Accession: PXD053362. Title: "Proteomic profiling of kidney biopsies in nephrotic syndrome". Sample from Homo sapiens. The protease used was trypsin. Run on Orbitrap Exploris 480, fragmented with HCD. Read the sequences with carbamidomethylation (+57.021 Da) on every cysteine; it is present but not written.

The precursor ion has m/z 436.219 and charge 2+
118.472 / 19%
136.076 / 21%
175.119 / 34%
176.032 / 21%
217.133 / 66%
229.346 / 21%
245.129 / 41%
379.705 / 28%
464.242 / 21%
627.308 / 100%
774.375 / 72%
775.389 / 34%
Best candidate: PFYSTTR [firm]
Formula: C40H58N10O12
Share of listed intensity explained: 75%
Protein match: Alpha-2-macroglobulin-like protein 1 (A2ML1, A8K2U0)
Organism: Homo sapiens
Neutral mass: 870.423 Da
Peak identities: immonium Y at 136.08, y1 at 175.12, a2 at 217.13, b2 at 245.13, y4 at 464.24, y5 at 627.31, y6 at 774.38